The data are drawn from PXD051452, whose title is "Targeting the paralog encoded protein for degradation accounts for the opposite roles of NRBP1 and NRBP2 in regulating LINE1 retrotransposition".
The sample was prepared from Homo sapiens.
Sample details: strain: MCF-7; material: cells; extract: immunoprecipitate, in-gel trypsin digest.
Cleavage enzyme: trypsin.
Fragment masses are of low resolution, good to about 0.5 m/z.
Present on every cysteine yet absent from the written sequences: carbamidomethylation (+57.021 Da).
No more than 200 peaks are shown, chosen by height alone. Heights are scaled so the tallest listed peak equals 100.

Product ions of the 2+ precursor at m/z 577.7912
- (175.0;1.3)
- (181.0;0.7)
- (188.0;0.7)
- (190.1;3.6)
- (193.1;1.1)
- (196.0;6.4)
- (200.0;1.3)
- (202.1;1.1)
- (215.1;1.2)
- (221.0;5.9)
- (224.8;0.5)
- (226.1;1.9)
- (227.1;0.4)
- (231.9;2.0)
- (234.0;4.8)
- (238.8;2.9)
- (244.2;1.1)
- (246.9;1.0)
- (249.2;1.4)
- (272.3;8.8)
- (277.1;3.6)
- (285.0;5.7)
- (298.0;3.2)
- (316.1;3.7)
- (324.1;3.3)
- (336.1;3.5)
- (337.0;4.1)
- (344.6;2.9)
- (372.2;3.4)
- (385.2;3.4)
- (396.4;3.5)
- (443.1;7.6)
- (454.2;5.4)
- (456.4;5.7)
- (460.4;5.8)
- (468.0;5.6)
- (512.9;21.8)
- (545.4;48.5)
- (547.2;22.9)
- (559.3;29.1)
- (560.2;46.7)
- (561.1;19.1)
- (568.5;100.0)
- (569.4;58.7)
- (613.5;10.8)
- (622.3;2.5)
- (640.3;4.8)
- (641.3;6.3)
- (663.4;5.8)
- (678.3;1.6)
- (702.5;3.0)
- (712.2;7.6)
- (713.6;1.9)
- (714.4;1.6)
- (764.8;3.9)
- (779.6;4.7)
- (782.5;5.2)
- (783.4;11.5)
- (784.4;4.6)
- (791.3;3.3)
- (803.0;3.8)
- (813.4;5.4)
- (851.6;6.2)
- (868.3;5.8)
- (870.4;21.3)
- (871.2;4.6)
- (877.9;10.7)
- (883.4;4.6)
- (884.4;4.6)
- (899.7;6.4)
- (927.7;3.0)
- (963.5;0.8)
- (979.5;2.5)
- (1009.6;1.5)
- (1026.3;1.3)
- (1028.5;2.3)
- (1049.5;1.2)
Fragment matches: 175.0 is y1+; 272.3 is y2+; 285.0 is b2+; 443.1 is b4+; 568.5 is parent-H2O++; 613.5 is y6+; 783.4 is y8+; 870.4 is y9+; 883.4 is b9+
Assignment: M(ox)HSAVGQGVPR - very strong
PTMs: oxidation on M1 | Molecular formula: C47H79N17O15S | Monoisotopic mass: 1153.5662 Da | Mass error: +1.4 ppm | Intensity explained: 27% | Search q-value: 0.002 | From protein: TBC1 domain family member 1 (TBC1D1, Q86TI0) | Residues whose order the peaks leave open: M1-H2, G6-V9